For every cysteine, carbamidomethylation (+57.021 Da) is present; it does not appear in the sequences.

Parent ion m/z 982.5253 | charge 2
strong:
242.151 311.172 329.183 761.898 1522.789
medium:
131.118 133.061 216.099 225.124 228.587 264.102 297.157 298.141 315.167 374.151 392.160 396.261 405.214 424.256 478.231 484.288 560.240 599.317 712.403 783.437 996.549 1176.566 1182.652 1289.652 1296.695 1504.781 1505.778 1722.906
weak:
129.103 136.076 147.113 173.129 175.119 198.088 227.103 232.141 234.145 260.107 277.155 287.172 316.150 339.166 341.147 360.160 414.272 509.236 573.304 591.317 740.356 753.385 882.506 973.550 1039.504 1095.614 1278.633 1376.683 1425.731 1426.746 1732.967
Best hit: IQSIPENSVNVAIDHLSK (99%)
Explained intensity: 68% | Bond coverage: 15 of 17 | Taxon: Homo sapiens | Order taken from the database: I1-Q2, H15-L16
Fragment annotation:
1522.789 y14
311.172 b3-H2O
329.183 b3
242.151 b2
761.898 y14++
424.256 b4-H2O
783.437 y7
996.549 y9
1505.778 y14-H2O isotope
1504.781 y14-H2O
216.099 internal QS
599.317 y5
484.288 y4
1296.695 y12
1722.906 y16
225.124 b2-NH3
712.403 y6
1182.652 y11
341.147 internal PEN
1095.614 y10
198.088 internal QS-H2O
129.103 y1-H2O
227.103 internal PE
1426.746 y13 isotope
234.145 y2
753.385 y14-NH3++
1425.731 y13
147.113 y1
882.506 y8

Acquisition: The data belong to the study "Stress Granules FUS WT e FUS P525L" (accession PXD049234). Sample source (organism): Homo sapiens. The study characterises the protein content of stress granules in a neural human cell model carrying wild-type FUS or the ALS-linked FUS P525L mutant. Stress granules induced by arsenite were immunoprecipitated through GFP-tagged G3BP1, with beads-only controls, in triplicate. Recorded for this sample: material: stress granule immunoprecipitate; genotype: FUS wild type; treatment: anti-GFP pull-down (GFP-G3BP1); stress: sodium arsenite 0.5 mM. Digestion of the proteins employed trypsin. The spectra come from Orbitrap Exploris 480, and fragmentation was by HCD.